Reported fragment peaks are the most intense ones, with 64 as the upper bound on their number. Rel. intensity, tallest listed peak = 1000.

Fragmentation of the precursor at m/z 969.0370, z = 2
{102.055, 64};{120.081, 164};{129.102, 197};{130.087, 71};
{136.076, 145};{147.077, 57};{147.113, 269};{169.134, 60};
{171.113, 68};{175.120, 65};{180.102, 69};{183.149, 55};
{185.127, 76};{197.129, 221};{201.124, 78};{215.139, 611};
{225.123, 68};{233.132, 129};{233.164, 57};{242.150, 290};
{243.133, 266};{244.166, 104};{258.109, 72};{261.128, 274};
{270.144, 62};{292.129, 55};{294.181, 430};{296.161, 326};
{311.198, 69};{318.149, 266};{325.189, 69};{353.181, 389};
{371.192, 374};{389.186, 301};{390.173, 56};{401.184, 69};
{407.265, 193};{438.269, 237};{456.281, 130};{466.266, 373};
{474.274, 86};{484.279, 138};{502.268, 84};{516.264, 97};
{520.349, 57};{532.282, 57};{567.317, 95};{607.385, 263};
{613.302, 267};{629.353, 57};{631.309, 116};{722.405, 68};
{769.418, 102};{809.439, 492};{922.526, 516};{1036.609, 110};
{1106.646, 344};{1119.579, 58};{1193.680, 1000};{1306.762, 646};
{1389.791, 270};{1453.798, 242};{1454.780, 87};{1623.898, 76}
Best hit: EIAGLM(+15.99)LSAIISDSLLFK
Probability: 99%
Molecular formula: C88H149N19O27S
Calculated monoisotopic mass: 1936.0591 Da
Intensity explained: 82%
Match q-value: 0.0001
Taxon: Bacillus subtilis
Observed mass: 1936.059 Da
Stretches of unproven order: E1-I2, A9-I10
Peaks accounted for:
147.113 y1
294.181 y2
407.265 y3
520.349 y4
607.385 y5
722.405 y6
809.439 y7
922.526 y8
1106.646 y10
1193.680 y11
1306.762 y12
1453.798 y13
1623.898 y15
243.133 b2
371.192 b4
484.279 b5
631.309 b6
129.102 y1-H2O
130.087 y1-NH3
1389.791 y13-CH4SO
225.123 b2-H2O
296.161 b3-H2O
353.181 b4-H2O
466.266 b5-H2O
567.317 b6-CH4SO
613.302 b6-H2O
102.055 a1
215.139 a2
456.281 a5
171.113 internal GL
185.127 internal IA
201.124 internal LS
233.132 internal LM(+15.99)-CO
242.150 internal IAG
261.128 internal LM(+15.99)
318.149 internal GLM(+15.99)
389.186 internal AGLM(+15.99)
120.081 imm F

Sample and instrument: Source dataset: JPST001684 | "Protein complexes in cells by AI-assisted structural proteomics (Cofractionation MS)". The sample was taken from Bacillus subtilis subsp. subtilis str. 168. Enzyme: trypsin. Instrument | Q Exactive.